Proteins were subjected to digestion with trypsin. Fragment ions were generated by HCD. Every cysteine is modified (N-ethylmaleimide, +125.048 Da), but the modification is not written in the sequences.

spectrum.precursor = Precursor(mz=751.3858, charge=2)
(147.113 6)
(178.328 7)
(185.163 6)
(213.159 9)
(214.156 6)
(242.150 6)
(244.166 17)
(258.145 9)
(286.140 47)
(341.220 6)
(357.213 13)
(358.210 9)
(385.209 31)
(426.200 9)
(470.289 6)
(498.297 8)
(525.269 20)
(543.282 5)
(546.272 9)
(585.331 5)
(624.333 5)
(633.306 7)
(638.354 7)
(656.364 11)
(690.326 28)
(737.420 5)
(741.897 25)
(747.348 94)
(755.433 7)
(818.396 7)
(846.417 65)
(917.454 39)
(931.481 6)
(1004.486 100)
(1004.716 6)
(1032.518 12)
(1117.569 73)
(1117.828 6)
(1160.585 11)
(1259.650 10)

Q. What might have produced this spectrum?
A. GDLVLSAVGGSGMNPK - very strong, 99%

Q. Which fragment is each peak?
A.
| m/z | ion |
|---|---|
| 147.113 | y1 |
| 185.163 | int. LV-CO |
| 213.159 | int. LV |
| 244.166 | y2 |
| 258.145 | a3 |
| 286.140 | b3 |
| 357.213 | a4 |
| 358.210 | y3 |
| 385.209 | b4 |
| 498.297 | b5 |
| 546.272 | y5 |
| 585.331 | b6 |
| 633.306 | y6 |
| 638.354 | b7-H2O |
| 656.364 | b7 |
| 690.326 | y7 |
| 737.420 | b8-H2O |
| 747.348 | y8 |
| 755.433 | b8 |
| 846.417 | y9 |
| 917.454 | y10 |
| 1004.486 | y11 |
| 1117.569 | y12 |

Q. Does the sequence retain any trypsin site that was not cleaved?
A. No, none.

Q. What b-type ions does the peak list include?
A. b3, b4, b5, b6, b7 and b8.